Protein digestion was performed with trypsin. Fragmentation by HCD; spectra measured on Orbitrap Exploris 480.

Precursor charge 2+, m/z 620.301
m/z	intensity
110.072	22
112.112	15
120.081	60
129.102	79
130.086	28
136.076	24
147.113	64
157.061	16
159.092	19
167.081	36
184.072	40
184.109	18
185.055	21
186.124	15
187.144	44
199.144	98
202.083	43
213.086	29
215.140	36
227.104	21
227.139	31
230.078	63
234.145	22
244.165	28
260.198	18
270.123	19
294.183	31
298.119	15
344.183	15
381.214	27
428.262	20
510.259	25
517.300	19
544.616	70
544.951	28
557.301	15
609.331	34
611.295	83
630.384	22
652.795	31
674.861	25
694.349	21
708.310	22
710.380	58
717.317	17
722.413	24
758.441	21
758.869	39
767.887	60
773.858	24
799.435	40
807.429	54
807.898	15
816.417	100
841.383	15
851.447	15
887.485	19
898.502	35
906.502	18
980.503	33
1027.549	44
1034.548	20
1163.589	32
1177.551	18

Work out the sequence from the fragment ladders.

The precursor ion at m/z 620.301 carries charge 2+, so its neutral mass is 1238.587 Da.

y series (read from the C-terminus; start 19.018, water plus a proton):
y1 147.113: +128.095 = K
y2 234.145: +87.032 = S
y3 381.214: +147.069 = F
y4 510.259: +129.045 = E
y5 609.331: +99.072 = V
y6 722.413: +113.082 = L/I
y7 851.447: +129.034 = E
y8 980.503: +129.056 = E
MH+ minus the last y ion: 259.09 = a mass that would fit C(+57.02) + V, or M + Q

These steps get as far as <gap 259.09>EELVEFSK, leaving the gaps open. Any L could be I.

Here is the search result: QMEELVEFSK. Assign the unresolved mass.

259.09: QM, 259.099 by calculation
The whole peptide comes to 1238.585 Da, against 1238.587 measured.

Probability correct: 99%
Peak assignments:
ion	m/z
imm. F	120.081
y1-18	129.102
y1-17	130.086
y1	147.113
y2	234.145
y3	381.214
y4	510.259
y5	609.331
parent-18(2+)	611.295
y6	722.413
b7-18	841.383
y7	851.447
y8	980.503
Probably co-isolated: NDPDAGKEFEQIEQLK, charge 3, m/z 620.97; its peaks: b2 230.078, y2 260.198, y4 517.300, y5 630.384, y6 758.441, y7 887.485